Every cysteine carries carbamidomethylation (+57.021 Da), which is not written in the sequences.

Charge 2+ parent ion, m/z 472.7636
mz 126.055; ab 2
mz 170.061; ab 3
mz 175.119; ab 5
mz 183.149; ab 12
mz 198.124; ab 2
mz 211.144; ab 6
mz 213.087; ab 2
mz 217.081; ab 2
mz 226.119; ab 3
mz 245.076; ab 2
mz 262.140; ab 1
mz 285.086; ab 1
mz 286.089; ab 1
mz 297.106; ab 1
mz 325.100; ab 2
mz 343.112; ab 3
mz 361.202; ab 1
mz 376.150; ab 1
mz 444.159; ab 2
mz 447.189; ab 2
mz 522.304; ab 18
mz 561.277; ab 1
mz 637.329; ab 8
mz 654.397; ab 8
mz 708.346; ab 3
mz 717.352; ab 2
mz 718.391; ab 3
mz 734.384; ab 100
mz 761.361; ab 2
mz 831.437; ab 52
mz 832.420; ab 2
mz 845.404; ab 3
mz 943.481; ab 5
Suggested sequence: LPPDYAIR
P(correct): 0.99
Formula: C44H69N11O12 | Calculated mass: 943.5127 Da | Error: -0.1 ppm | Bond coverage: 5 of 7 | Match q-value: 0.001 | Protein's organism: Trichoplusia ni
Identified fragments: y1+ (175.119), a2+ (183.149), b2+ (211.144), internal PD (213.087), internal PDY (376.150), internal PDYA (447.189), y4+ (522.304), y5+ (637.329), y6-NH3+ (717.352), y6+ (734.384), y7+ (831.437)

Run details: The study's record names Spodoptera frugiperda and Trichoplusia ni. Protease used: trypsin. Fragments with a clear isotope pattern were recalculated as singly charged ions.